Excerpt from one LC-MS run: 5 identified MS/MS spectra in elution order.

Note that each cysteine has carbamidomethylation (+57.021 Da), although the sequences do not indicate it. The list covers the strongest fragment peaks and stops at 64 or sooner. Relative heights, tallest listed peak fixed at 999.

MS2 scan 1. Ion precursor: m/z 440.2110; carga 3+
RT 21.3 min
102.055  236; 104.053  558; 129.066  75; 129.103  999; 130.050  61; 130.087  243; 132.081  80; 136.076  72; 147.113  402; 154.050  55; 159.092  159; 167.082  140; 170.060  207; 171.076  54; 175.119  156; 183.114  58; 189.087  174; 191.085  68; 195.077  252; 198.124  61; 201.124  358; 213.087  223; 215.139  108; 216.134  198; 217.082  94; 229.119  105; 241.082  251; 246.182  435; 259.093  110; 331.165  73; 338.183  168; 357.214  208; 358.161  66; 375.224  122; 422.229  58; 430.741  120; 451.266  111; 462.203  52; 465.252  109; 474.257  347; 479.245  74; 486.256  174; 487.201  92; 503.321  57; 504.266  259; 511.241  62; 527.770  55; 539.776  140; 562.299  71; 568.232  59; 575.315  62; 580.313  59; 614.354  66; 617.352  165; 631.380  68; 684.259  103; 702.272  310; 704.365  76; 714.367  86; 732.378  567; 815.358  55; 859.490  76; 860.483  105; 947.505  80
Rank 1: (pyro)-QEMSKDLEEVK
Probability correct: 0.99
Not ruled out: -
Share of listed intensity explained: 70% | Bonds covered: 9 of 10 | Source protein: Apolipoprotein A-I (APOA1, P02647) | Residues whose order the peaks leave open: Q1-E2
Ion assignments: y1 +K = 147.113 | y2 +V = 246.182 | y3 +E = 375.224 | y4 +E = 504.266 | y5 +L = 617.352 | y6 +D = 732.378 | y7++ +K = 430.741 | y8 +S = 947.505 | y8++ = 474.257 | y9++ +M = 539.776 | b2 +(pyro)-QE = 241.082 | b6 = 702.272 | b7 +L = 815.358 | y1-H2O = 129.103 | y1-NH3 = 130.087 | y3-H2O = 357.214 | y4-H2O = 486.256 | y6-H2O = 714.367 | y7-NH3++ = 422.229 | y8-H2O++ = 465.252 | a2 = 213.087 | internal SK-H2O = 198.124 | internal DL-CO = 201.124 | internal SK = 216.134 | internal DL = 229.119 | internal EE = 259.093 | internal SKD = 331.165 | internal DLE = 358.161 | internal MSKD = 462.203 | internal DLEE = 487.201 | E immonium = 102.055 | M immonium = 104.053

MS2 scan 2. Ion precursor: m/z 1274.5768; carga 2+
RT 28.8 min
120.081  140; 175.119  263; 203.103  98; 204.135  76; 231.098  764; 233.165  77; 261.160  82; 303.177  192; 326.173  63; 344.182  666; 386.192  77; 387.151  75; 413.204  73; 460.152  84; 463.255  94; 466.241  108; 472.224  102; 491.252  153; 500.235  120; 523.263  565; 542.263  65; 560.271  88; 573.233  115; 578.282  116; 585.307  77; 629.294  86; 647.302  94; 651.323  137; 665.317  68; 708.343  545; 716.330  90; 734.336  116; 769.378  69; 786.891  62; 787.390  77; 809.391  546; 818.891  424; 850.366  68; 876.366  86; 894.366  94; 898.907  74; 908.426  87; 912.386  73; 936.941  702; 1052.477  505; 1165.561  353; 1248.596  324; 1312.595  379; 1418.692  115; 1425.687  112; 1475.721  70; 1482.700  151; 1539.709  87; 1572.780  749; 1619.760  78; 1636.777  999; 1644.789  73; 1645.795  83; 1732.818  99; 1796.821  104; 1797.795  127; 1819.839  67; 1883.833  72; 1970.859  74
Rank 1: TELFSSSCPGGIM(ox)LNETGQGYQR
Probability correct: 0.99
Not ruled out: -
Share of listed intensity explained: 81% | Bonds covered: 19 of 22 | Source protein: Apolipoprotein M (APOM, O95445) | Residues whose order the peaks leave open: T1-E2, P9-G10, N15-E16
Ion assignments: y1 +R = 175.119 | y2 +Q = 303.177 | y3 +Y = 466.241 | y4 +G = 523.263 | y5 +Q = 651.323 | y6 +G = 708.343 | y7 +T = 809.391 | y9 +NE = 1052.477 | y10 +L = 1165.561 | y11 +M(ox) = 1312.595 | y12 +I = 1425.687 | y13 +G = 1482.700 | y15 +PG = 1636.777 | y15++ = 818.891 | y16 +C = 1796.821 | y16++ = 898.907 | y17 +S = 1883.833 | y18 +S = 1970.859 | b2 +TE = 231.098 | b3 +L = 344.182 | b4 +F = 491.252 | b5 +S = 578.282 | b6 +S = 665.317 | b8 +SC = 912.386 | y11-CH4SO = 1248.596 | y14-CH4SO = 1475.721 | y15-CH4SO = 1572.780 | y15-NH3 = 1619.760 | y15-CH4SO++ = 786.891 | y16-CH4SO = 1732.818 | y17-CH4SO = 1819.839 | b3-H2O = 326.173 | b5-H2O = 560.271 | b6-H2O = 647.302 | b7-H2O = 734.336 | b8-H2O = 894.366 | a2 = 203.103 | a4 = 463.255 | internal LF-CO = 233.165 | internal LF = 261.160 | internal PGGIM(ox) = 472.224 | internal PGGIM(ox)L = 585.307 | F immonium = 120.081 | y15-CH4SO++ isotope = 787.390

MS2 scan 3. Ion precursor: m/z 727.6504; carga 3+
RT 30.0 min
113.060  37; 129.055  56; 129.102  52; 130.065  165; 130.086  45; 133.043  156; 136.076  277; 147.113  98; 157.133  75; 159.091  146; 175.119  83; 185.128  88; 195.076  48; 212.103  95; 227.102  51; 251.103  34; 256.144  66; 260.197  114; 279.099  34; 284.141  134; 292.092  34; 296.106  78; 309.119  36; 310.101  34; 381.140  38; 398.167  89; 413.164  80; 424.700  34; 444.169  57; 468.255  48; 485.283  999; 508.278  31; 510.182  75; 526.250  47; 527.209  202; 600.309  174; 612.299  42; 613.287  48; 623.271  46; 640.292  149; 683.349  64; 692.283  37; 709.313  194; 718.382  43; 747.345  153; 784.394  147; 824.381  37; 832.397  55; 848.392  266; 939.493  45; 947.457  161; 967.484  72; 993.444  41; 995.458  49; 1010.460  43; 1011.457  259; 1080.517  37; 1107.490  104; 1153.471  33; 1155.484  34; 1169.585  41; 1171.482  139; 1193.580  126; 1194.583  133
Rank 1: NPDAEISPWCYTM(ox)DPNVR
Probability correct: 0.99
Not ruled out: -
Share of listed intensity explained: 73% | Bonds covered: 12 of 17 | Source protein: Apolipoprotein(a) (LPA, P08519) | Residues whose order the peaks leave open: N1-P2, D3-A4, S7-P8, P15-V17
Ion assignments: y1 +R = 175.119 | y4 +PNV = 485.283 | y5 +D = 600.309 | y6 +M(ox) = 747.345 | y7 +T = 848.392 | y7++ = 424.700 | y8 +Y = 1011.457 | y9 +C = 1171.482 | b2 +NP = 212.103 | b4 +DA = 398.167 | b5 +E = 527.209 | b6 +I = 640.292 | b8 +SP = 824.381 | b9 +W = 1010.460 | y4-NH3 = 468.255 | y6-CH4SO = 683.349 | y7-CH4SO = 784.394 | y8-CH4SO = 947.457 | y9-CH4SO = 1107.490 | b2-NH3 = 195.076 | b3-H2O = 309.119 | b3-NH3 = 310.101 | b4-NH3 = 381.140 | b5-NH3 = 510.182 | b6-NH3 = 623.271 | b7-H2O = 709.313 | b10-NH3 = 1153.471 | a6 = 612.299 | internal PW-CO = 256.144 | internal PW = 284.141 | internal PDAE = 413.164 | internal PWC = 444.169 | internal PDAEI = 526.250 | C(cam) immonium = 133.043 | Y immonium = 136.076 | W immonium = 159.091

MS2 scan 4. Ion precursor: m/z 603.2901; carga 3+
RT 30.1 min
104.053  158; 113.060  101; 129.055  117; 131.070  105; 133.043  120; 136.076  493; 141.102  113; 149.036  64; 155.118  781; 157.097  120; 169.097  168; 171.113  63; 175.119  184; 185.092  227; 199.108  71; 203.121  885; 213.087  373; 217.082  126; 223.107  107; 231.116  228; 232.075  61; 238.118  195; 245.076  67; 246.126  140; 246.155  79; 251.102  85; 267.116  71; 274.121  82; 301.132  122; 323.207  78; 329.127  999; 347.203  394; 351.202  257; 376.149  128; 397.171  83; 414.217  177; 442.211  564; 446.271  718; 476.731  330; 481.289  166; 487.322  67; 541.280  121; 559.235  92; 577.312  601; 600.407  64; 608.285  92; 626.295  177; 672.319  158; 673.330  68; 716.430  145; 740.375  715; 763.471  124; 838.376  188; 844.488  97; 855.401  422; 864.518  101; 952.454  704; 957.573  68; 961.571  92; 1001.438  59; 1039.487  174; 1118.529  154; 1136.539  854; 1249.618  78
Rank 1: VMPACLPSPDYMVTAR
Probability correct: 0.99
Not ruled out: -
Share of listed intensity explained: 74% | Bonds covered: 12 of 15 | Source protein: Apolipoprotein(a) (LPA, P08519) | Residues whose order the peaks leave open: V1-M2, P3-C5
Ion assignments: y1 +R = 175.119 | y2 +A = 246.155 | y3 +T = 347.203 | y4 +V = 446.271 | y5 +M = 577.312 | y6 +Y = 740.375 | y7 +D = 855.401 | y8 +P = 952.454 | y8++ = 476.731 | y9 +S = 1039.487 | y10 +P = 1136.539 | y11 +L = 1249.618 | b2 +VM = 231.116 | b5 +PAC = 559.235 | b6 +L = 672.319 | y7-NH3 = 838.376 | y10-H2O = 1118.529 | a2 = 203.121 | internal PA-CO = 141.102 | internal PS-CO = 157.097 | internal PA = 169.097 | internal PS = 185.092 | internal PD = 213.087 | internal AC = 232.075 | internal CL-CO = 246.126 | internal CL = 274.121 | internal PAC = 329.127 | internal PDY = 376.149 | internal PSPD = 397.171 | internal PACL = 442.211 | internal PACLPS = 626.295 | M immonium = 104.053 | C(cam) immonium = 133.043 | Y immonium = 136.076

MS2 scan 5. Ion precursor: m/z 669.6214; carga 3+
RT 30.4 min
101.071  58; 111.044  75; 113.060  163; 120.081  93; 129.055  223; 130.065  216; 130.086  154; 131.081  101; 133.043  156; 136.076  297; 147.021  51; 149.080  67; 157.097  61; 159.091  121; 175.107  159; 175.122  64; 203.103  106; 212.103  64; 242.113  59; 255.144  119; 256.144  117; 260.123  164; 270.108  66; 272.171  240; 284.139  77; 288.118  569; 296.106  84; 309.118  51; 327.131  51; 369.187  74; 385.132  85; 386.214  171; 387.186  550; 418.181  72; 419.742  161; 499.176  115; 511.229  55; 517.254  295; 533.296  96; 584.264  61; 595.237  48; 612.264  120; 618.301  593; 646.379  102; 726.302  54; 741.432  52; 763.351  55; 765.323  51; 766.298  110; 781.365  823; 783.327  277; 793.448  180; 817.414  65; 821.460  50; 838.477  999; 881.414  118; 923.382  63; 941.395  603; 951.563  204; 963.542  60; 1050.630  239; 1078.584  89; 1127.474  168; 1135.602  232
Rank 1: NPDGDINGPWCYTMNPR
Probability correct: 0.99
Not ruled out: -
Share of listed intensity explained: 46% | Bonds covered: 13 of 16 | Source protein: Apolipoprotein(a) (LPA, P08519) | Residues whose order the peaks leave open: N1-P2, G4-D5, P16-R17
Ion assignments: y2 +PR = 272.171 | y3 +N = 386.214 | y4 +M = 517.254 | y5 +T = 618.301 | y6 +Y = 781.365 | y7 +C = 941.395 | y8 +W = 1127.474 | b2 +NP = 212.103 | b3 +D = 327.131 | b5 +GD = 499.176 | b6 +I = 612.264 | b7 +N = 726.302 | b8 +G = 783.327 | y2-NH3 = 255.144 | y3-NH3 = 369.187 | y6-H2O = 763.351 | y7-H2O = 923.382 | b3-H2O = 309.118 | b6-NH3 = 595.237 | b8-NH3 = 766.298 | a6 = 584.264 | internal PW-CO = 256.144 | internal PDG = 270.108 | internal PW = 284.139 | internal PDGD = 385.132 | C(cam) immonium = 133.043 | Y immonium = 136.076 | W immonium = 159.091

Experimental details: Sample source (organism): Homo sapiens. Experimental condition: material: high density lipoprotein (HDL) particles; clinical group: healthy control; fraction: SCX salt step 20 mM; method: 2D SCX/RP LC-MS/MS, Q Exactive. Proteins were cut into peptides with trypsin. The peptide ions were fragmented by HCD.